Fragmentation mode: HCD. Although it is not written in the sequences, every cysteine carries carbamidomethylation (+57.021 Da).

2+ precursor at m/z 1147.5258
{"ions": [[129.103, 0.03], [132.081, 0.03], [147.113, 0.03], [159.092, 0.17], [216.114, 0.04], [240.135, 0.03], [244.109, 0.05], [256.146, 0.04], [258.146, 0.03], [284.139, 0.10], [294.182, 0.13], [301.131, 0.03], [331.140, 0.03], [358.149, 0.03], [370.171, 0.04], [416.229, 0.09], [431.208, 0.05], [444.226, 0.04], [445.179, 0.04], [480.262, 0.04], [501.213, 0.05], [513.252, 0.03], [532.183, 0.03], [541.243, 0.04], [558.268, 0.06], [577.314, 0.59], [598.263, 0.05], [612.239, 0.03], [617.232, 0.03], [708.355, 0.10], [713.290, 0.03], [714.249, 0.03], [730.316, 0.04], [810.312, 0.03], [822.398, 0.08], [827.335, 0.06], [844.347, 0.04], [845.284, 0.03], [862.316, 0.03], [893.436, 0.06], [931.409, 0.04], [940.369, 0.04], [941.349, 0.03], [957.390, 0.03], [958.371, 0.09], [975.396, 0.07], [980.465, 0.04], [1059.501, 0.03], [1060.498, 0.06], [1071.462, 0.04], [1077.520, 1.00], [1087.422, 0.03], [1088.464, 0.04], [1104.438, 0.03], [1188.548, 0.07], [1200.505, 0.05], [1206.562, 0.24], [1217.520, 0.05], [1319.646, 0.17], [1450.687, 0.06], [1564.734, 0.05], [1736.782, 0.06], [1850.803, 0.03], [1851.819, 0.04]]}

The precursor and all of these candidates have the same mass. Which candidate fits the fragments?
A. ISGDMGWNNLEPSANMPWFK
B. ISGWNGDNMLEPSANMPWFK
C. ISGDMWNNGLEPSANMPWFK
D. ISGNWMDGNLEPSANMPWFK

B: ISGWNGDNMLEPSANMPWFK.

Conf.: very high, 99%
Identified fragments: y_1-H2O at 129.103; y_1 at 147.113; imm W at 159.092; GW-CO internal at 216.114; b_3-H2O at 240.135; GW internal at 244.109; PW-CO internal at 256.146; b_3 at 258.146; PW internal at 284.139; y_2 at 294.182; WN internal at 301.131; SGW internal at 331.140; GWN internal at 358.149; PSAN internal at 370.171; a_4 at 416.229; PWF internal at 431.208; b_4 at 444.226; y_3 at 480.262; PSANM internal at 501.213; b_5-NH3 at 541.243; b_5 at 558.268; y_4 at 577.314; b_6-NH3 at 598.263; y_5 at 708.355; b_7-NH3 at 713.290; b_7 at 730.316; y_6 at 822.398; b_8-NH3 at 827.335; y_7 at 893.436; b_9-H2O at 957.390; b_9-NH3 at 958.371; b_9 at 975.396; y_8 at 980.465; y_9-H2O at 1059.501; y_9-NH3 at 1060.498; b_10-NH3 at 1071.462; y_9 at 1077.520; y_10-H2O at 1188.548; b_11-NH3 at 1200.505; y_10 at 1206.562; b_11 at 1217.520; y_11 at 1319.646; y_12 at 1450.687; y_13 at 1564.734; y_15 at 1736.782